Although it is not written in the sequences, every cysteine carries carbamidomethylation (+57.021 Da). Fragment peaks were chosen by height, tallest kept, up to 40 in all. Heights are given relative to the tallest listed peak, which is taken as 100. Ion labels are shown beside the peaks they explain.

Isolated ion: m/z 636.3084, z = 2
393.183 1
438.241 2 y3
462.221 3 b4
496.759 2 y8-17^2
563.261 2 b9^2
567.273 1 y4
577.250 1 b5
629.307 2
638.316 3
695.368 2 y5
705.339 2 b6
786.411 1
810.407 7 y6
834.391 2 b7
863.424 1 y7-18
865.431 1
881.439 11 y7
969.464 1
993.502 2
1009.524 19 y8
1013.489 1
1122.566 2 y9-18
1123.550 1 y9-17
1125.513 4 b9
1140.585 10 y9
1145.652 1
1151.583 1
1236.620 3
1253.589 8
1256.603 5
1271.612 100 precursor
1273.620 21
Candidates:
1. MMKADKEYQK	99%
Calculated monoisotopic mass: 1270.6050 Da
Precursor error: -2.1 ppm
Cleavages seen: 8 of 9
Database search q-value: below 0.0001
Neutral mass: 1270.602 Da
Order taken from the database: Y8-Q9

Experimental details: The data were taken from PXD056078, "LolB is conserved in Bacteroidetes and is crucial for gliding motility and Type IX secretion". Sample origin: Flavobacterium johnsoniae. Enzyme: trypsin. Tandem mass spectra were obtained on timsTOF Pro.